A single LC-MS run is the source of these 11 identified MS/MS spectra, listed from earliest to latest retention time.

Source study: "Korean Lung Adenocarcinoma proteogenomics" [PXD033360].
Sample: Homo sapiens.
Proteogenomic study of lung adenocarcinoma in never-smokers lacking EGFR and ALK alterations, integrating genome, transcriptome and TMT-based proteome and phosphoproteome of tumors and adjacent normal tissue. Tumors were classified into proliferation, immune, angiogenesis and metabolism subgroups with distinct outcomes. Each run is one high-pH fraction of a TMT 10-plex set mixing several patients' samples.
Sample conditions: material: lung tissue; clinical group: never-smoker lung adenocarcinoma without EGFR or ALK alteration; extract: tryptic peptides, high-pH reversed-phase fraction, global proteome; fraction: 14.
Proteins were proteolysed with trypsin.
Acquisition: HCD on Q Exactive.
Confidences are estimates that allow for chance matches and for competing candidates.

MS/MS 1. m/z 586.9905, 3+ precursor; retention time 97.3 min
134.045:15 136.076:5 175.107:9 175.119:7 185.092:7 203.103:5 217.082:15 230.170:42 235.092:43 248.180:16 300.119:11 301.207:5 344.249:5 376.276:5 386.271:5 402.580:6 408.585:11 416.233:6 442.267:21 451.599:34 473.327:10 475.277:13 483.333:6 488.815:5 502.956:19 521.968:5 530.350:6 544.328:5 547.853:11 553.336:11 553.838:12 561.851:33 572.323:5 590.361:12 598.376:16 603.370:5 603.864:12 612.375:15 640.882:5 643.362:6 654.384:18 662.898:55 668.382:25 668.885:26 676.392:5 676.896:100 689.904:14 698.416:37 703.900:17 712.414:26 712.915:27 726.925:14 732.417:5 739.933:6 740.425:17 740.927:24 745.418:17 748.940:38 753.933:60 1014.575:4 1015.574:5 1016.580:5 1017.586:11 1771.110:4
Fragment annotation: 134.05 y1, 217.08 y2-H2O, 230.17 intact tag, 235.09 y2, 386.27 b1, 488.82 b7-NH3++, 553.34 b8-NH3++, 553.84 b8-NH3++ iso1, 561.85 b8++, 603.37 b9-H2O++, 603.86 b9-NH3++, 612.38 b9++, 668.38 b10-NH3++, 668.89 b10-NH3++ iso1, 676.90 b10++, 703.90 b11-NH3++, 712.41 b11++, 712.92 b11++ iso1, 753.93 b12-H2O++
Top candidate: (tmt)-RLIRGPAETEATTD
Estimated probability: 99%
Alternatives: none found

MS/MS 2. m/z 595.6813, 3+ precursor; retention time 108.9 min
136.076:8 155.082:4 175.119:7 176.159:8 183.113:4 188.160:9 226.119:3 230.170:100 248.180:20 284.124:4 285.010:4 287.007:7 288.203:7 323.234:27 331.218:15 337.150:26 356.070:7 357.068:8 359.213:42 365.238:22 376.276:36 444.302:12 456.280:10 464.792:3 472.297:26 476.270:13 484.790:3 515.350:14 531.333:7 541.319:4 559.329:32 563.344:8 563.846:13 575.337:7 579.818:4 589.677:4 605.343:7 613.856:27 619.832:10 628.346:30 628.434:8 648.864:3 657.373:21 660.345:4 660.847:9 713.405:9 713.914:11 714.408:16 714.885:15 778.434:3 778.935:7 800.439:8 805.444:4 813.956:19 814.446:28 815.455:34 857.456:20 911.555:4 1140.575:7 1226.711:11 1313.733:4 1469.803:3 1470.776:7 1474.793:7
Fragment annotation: 155.08 int PG, 230.17 intact tag, 284.12 int PGE, 323.23 y3++, 331.22 a1, 359.21 b1, 376.28 y1, 444.30 a2, 456.28 y6-NH3++, 464.79 y6++, 472.30 b2, 484.79 y7-NH3++, 515.35 y2-NH3, 531.33 a3, 541.32 b3-H2O, 559.33 b3, 589.68 precursor-H2O+++, 605.34 y10-NH3++, 613.86 y10++, 628.43 y3-NH3, 648.86 y11-NH3++, 657.37 y11++, 713.41 b5, 713.91 y12++, 800.44 b6, 857.46 b7, 911.56 y6-NH3, 1140.58 b10, 1226.71 y10, 1313.73 y11
Top candidate: (tmt)-EISPGSGPGEIRK(tmt)
Estimated probability: 99%
Alternatives: none found

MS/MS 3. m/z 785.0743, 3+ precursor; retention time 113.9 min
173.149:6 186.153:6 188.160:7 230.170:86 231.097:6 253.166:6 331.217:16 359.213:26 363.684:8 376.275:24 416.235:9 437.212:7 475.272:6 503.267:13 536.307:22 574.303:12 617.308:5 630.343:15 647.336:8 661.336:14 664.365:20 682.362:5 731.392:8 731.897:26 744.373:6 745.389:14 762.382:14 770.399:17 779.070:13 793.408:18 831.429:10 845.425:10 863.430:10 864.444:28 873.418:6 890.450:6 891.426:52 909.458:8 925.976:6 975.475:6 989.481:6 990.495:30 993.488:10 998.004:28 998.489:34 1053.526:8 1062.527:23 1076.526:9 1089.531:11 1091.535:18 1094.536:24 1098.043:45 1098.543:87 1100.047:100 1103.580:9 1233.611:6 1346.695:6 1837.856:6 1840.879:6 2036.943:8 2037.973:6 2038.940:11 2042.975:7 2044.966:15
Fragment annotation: 230.17 intact tag, 231.10 int TE, 331.22 a1, 359.21 b1, 376.28 y1, 416.24 b2, 475.27 a3, 503.27 b3, 536.31 y2, 574.30 b4, 617.31 y8-NH3++, 630.34 b10++, 647.34 y3-NH3, 661.34 b5, 664.37 y3, 682.36 y9++, 731.90 y10++, 744.37 b6-H2O, 745.39 b12++, 762.38 b6, 779.07 precursor-H2O+++, 793.41 y4, 845.43 b14++, 863.43 a7, 864.44 y5, 873.42 b7-H2O, 891.43 b7, 909.46 b15++, 925.98 y14++, 975.48 y6-H2O, 989.48 b16++, 990.50 b8, 993.49 y6, 998.00 y16++, 1076.53 y7-H2O, 1094.54 y7, 1103.58 b9, 1233.61 y8-NH3, 1346.70 y9-NH3
Top candidate: (tmt)-EGSASTEVLRTEAEQC(cam)K(tmt)
Estimated probability: 99%
Alternatives: none found

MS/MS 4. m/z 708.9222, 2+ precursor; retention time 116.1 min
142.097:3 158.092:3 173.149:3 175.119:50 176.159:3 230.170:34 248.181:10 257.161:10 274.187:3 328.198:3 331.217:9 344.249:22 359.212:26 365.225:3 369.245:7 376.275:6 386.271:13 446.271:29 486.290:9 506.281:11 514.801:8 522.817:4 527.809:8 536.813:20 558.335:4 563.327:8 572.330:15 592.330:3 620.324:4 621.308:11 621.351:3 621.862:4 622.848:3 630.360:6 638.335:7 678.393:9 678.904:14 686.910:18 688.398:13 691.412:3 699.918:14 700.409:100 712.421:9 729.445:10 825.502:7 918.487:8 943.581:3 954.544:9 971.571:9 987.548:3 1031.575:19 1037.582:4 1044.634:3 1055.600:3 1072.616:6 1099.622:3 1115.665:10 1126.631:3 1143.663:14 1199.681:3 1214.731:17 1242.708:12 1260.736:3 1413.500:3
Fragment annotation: 158.09 y1-NH3, 175.12 y1, 230.17 intact tag, 257.16 y2-NH3, 274.19 y2, 328.20 y3-NH3, 386.27 b1, 446.27 y4, 486.29 b6++, 527.81 b7-H2O++, 536.81 b7++, 563.33 b8-H2O++, 572.33 b8++, 621.86 b9++, 688.40 y6, 699.92 precursor-H2O++, 700.41 precursor-NH3++, 712.42 b4-NH3, 729.45 b4, 825.50 b5-NH3, 918.49 y8, 943.58 a6, 954.54 b6-NH3, 971.57 b6, 1031.58 y9, 1055.60 b7-NH3, 1072.62 b7, 1115.67 a8, 1126.63 b8-NH3, 1143.66 b8
Top candidate: (tmt)-RLTELETAVR
Estimated probability: 99%
Alternatives: none found

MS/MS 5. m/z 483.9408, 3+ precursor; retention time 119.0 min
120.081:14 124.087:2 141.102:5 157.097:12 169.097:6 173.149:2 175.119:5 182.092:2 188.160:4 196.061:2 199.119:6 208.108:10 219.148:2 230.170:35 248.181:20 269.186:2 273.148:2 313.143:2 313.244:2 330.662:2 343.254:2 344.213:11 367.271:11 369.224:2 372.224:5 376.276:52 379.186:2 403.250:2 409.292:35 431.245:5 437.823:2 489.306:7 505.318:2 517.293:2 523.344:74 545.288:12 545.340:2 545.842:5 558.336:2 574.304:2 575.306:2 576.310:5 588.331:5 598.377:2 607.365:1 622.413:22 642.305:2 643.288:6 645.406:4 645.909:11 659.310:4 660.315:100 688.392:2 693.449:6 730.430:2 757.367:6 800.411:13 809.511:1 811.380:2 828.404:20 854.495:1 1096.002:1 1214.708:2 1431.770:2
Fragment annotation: 120.08 imm. F, 141.10 int PA-CO, 169.10 int PA, 230.17 intact tag, 344.21 b1, 376.28 y1, 403.25 a2, 431.25 b2, 517.29 a3, 523.34 y2, 545.29 b3, 622.41 y3, 642.31 b4-H2O, 643.29 b4-NH3, 660.32 b4, 693.45 y4, 757.37 b5, 800.41 a6, 811.38 b6-NH3, 828.40 b6
Top candidate: (tmt)-NSNDPAVFK(tmt)
Estimated probability: 99%
Alternatives: none found

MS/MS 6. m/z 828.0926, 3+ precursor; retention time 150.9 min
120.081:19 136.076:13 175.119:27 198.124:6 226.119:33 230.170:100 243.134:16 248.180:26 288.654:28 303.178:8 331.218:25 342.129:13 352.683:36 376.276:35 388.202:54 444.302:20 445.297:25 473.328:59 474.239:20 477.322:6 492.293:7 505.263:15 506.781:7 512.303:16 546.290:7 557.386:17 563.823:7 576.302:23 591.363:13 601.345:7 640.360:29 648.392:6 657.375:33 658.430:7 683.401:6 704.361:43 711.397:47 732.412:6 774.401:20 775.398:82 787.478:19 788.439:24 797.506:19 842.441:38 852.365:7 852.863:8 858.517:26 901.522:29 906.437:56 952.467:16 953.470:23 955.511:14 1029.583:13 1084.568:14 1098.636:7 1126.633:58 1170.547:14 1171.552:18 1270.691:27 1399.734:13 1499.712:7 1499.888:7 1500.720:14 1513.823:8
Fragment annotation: 120.08 imm. F, 175.12 y1, 230.17 intact tag, 474.24 int LNM(ox)V, 492.29 y4, 505.26 b2, 512.30 b3-CH4SO, 576.30 b3, 591.36 y5, 640.36 b4-CH4SO, 704.36 b4, 711.40 b5-CH4SO, 775.40 b5, 788.44 y7-CH4SO, 842.44 b6-CH4SO, 901.52 y8-CH4SO, 906.44 b6, 1029.58 y9-CH4SO, 1084.57 b8-CH4SO, 1126.63 y10-CH4SO, 1270.69 y12-CH4SO, 1399.73 y13-CH4SO, 1499.71 b12-H2O
Top candidate: (tmt)-M(ox)QAQAMLEGSPQLNM(ox)VGLFR
Estimated probability: 90%
Alternatives: none found

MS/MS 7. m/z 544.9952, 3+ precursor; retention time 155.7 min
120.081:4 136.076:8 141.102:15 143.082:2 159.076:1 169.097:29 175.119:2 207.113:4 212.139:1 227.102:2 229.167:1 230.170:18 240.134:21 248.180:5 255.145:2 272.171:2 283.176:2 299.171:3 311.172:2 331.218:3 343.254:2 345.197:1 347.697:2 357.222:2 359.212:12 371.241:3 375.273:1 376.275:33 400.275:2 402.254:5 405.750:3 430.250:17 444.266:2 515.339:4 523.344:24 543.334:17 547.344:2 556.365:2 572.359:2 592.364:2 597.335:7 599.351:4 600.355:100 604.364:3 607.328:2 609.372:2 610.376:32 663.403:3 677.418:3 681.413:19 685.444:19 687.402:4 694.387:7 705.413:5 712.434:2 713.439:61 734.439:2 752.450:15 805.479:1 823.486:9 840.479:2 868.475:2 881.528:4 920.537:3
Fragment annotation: 120.08 imm. F, 141.10 int PA-CO, 143.08 int AA, 159.08 int AS, 169.10 int PA, 230.17 intact tag, 240.13 int PAA, 311.17 int PAAA, 331.22 a1, 359.21 b1, 376.28 y1, 402.25 a2, 430.25 b2, 515.34 a3, 523.34 y2, 543.33 b3, 572.36 a4, 592.36 y3-H2O, 600.36 b4, 610.38 y3, 663.40 y4-H2O, 681.41 y4, 685.44 a5, 713.44 b5, 734.44 y5-H2O, 752.45 y5, 805.48 y6-H2O, 823.49 y6, 881.53 b7, 920.54 y7
Top candidate: (tmt)-EALGIPAAASFK(tmt)
Estimated probability: 99%
Alternatives: none found

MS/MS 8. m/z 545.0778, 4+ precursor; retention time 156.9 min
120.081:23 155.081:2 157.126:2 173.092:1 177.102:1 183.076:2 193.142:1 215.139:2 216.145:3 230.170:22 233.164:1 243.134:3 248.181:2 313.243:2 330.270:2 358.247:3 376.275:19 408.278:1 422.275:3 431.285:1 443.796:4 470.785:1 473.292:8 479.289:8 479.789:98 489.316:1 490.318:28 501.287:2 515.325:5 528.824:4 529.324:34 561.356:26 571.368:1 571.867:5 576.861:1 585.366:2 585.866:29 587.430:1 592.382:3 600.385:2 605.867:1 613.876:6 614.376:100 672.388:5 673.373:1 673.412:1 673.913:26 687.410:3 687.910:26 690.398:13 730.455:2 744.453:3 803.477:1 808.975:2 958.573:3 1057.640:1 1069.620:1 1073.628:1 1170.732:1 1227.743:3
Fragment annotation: 120.08 imm. F, 215.14 int LE-CO, 230.17 intact tag, 243.13 int LE, 358.25 b2++, 376.28 y1, 422.28 b3++, 470.79 b4-H2O++, 473.29 y2-NH3, 479.79 b4++, 490.32 y2, 529.32 b5++, 561.36 y3, 576.86 b6-H2O++, 585.87 b6++, 587.43 b1, 605.87 b7-NH3++, 614.38 b7++, 672.39 y4-H2O, 673.37 y4-NH3, 687.91 b8++, 690.40 y4, 744.45 b9++, 803.48 y5, 808.98 b10++, 958.57 b4, 1057.64 b5, 1170.73 b6, 1227.74 b7
Top candidate: (tmt)-K(tmt)QQDVLGFLEANK(tmt)
Estimated probability: 99%
Alternatives: none found

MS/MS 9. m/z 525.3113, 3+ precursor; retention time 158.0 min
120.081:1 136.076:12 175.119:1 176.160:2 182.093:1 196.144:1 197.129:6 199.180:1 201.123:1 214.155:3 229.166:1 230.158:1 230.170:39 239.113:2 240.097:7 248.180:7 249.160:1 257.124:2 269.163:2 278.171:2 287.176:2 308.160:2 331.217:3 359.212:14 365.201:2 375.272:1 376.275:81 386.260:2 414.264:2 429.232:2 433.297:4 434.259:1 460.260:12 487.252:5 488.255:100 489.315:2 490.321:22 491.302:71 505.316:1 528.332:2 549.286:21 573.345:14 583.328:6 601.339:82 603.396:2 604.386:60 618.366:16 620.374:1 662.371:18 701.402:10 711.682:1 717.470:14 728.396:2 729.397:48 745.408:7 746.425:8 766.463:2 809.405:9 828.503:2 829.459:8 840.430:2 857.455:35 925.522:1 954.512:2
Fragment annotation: 230.17 intact tag, 257.12 int QQ, 331.22 a1, 359.21 b1, 376.28 y1, 414.26 y5-H2O++, 460.26 a2, 488.26 b2, 491.30 y2, 573.35 a3, 583.33 b3-H2O, 601.34 b3, 604.39 y3, 701.40 a4, 717.47 y4, 729.40 b4, 828.50 y5-NH3, 829.46 a5, 840.43 b5-NH3, 857.46 b5
Top candidate: (tmt)-EEIQQLLDK(tmt)
Estimated probability: 99%
Alternatives: none found

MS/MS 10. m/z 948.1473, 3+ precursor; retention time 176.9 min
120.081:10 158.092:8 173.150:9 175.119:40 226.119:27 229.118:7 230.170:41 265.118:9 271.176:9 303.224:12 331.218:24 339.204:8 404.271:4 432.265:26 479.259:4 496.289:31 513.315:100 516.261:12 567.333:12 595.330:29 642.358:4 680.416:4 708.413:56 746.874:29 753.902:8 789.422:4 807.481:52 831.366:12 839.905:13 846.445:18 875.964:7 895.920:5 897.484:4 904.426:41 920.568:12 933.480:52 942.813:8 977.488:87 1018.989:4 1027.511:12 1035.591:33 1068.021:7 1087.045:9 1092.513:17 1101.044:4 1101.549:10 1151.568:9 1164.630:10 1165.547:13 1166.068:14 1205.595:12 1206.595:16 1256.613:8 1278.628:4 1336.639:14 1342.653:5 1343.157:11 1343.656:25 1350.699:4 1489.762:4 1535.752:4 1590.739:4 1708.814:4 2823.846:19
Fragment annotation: 120.08 imm. F, 158.09 y1-NH3, 175.12 y1, 226.12 int PQ, 229.12 int LD, 230.17 intact tag, 265.12 int TY, 271.18 y2-NH3, 303.22 a1, 331.22 b1, 339.20 int PQI, 404.27 a2, 432.27 b2, 496.29 y4-NH3, 513.32 y4, 516.26 int DRML, 567.33 a3, 595.33 b3, 642.36 y5, 680.42 a4, 708.41 b4, 746.87 y12++, 753.90 b11++, 789.42 y6, 807.48 b5, 839.91 y14++, 846.45 y7, 875.96 b13++, 895.92 y15-NH3++, 904.43 y15++, 920.57 b6, 933.48 b14++, 977.49 y8, 1018.99 b16-NH3++, 1027.51 b16++, 1035.59 b7, 1068.02 y18++, 1092.51 y9, 1101.04 b17++, 1101.55 b17++ iso1, 1164.63 b8, 1205.60 y10, 1206.60 y10 iso1, 1256.61 y21++, 1336.64 y11, 1350.70 b10, 1489.76 b11-NH3, 1590.74 y13-NH3
Top candidate: (tmt)-TTYLVLDEADRMLDMGFEPQIR
Estimated probability: 99%
Alternatives: none found

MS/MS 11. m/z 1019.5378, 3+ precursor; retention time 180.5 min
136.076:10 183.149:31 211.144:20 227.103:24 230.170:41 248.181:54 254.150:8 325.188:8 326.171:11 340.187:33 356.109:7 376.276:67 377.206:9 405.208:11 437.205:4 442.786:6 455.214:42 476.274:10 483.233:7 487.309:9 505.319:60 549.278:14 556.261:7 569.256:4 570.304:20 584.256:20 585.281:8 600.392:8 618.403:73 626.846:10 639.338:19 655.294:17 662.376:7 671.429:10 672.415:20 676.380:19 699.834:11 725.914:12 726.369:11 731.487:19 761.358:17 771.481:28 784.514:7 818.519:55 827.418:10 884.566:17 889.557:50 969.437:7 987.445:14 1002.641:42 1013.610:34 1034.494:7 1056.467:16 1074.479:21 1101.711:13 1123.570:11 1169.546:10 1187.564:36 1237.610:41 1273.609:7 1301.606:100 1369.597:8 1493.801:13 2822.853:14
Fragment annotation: 136.08 imm. Y, 183.15 int PI-CO, 211.14 int PI, 230.17 intact tag, 325.19 int LNP, 340.19 int PIE, 376.28 y1, 377.21 b1, 455.21 int PIED, 476.27 b2, 487.31 y2-H2O, 505.32 y2, 584.26 int PIEDE, 600.39 y3-H2O, 618.40 y3, 639.34 b3, 655.29 int PIEDEA, 662.38 b4-CH4SO, 726.37 b4, 731.49 y4, 818.52 y5, 827.42 b5, 889.56 y6, 969.44 b6-H2O, 987.45 b6, 1002.64 y7, 1056.47 b7-H2O, 1074.48 b7, 1101.71 y8, 1123.57 b8-CH4SO, 1169.55 b8-H2O, 1187.56 b8, 1237.61 b9-CH4SO, 1273.61 a9, 1301.61 b9
Top candidate: (tmt)-M(ox)VYSTC(cam)SLNPIEDEAVIASLLEK(tmt)
Estimated probability: 99%
Alternatives: none found